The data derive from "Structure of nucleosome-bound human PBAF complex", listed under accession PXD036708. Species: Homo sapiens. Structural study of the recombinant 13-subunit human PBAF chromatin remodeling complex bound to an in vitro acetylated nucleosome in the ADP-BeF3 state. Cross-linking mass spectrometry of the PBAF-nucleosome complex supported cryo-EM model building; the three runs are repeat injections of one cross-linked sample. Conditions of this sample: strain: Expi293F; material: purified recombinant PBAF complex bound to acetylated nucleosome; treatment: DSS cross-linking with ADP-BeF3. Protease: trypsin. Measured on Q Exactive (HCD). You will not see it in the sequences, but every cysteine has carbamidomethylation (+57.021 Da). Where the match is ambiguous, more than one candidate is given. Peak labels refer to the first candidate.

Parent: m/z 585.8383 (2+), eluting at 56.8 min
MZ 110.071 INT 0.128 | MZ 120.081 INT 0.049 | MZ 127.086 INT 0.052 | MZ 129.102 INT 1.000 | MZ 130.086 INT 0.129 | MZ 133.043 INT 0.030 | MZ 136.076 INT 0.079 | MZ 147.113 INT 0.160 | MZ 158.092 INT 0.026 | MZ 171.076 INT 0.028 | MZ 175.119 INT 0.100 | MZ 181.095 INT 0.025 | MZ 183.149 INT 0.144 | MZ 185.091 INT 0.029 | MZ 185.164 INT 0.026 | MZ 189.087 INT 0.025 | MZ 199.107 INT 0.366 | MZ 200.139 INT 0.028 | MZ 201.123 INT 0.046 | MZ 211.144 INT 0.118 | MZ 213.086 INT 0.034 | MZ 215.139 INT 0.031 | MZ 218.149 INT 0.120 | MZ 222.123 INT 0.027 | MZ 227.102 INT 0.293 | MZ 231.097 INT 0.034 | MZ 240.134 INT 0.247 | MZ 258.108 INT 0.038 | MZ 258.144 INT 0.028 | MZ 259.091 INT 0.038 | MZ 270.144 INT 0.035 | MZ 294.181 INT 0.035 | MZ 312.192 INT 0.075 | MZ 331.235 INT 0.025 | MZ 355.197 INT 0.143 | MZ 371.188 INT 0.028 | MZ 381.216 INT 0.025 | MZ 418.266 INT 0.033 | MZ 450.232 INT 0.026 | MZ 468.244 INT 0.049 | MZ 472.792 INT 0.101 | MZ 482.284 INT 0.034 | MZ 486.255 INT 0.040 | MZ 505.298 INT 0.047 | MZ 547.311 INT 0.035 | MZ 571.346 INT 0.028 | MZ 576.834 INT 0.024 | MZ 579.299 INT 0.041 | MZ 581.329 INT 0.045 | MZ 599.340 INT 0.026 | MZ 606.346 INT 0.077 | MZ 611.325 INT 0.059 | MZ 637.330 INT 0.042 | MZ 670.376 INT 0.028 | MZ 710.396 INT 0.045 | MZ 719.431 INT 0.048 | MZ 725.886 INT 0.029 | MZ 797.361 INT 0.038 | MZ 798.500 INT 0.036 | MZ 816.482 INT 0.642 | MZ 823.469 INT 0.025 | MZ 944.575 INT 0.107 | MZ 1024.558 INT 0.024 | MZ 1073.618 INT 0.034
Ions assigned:
* 147.113 = y1 +K
* 218.149 = y2 +A
* 331.235 = y3 +L
* 418.266 = y4 +S
* 505.298 = y5 +S
* 606.346 = y6 +T
* 719.431 = y7 +L
* 816.482 = y8 +P
* 944.575 = y9 +K
* 472.792 = y9^2+
* 1073.618 = y10 +E
* 227.102 = b2 +PE
* 355.197 = b3 +K
* 1024.558 = b10
* 129.102 = y1-18
* 130.086 = y1-17
* 200.139 = y2-18
* 201.123 = y2-17
* 199.107 = a2
* 576.834 = prec-18^2+
* 171.076 = internal TS-18
* 183.149 = internal PL-28
* 189.087 = internal TS
* 211.144 = internal PL
* 215.139 = internal LT
* 240.134 = internal EK-18
* 258.144 = internal EK
* 294.181 = internal PLT-18
* 312.192 = internal PLT
* 486.255 = internal PLTSS
* 599.340 = internal PLTSSL
Leading candidate: PEKPLTSSLAK - 0.99
Mods: none | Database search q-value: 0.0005 | Species: Homo sapiens | Order not shown by the fragments: none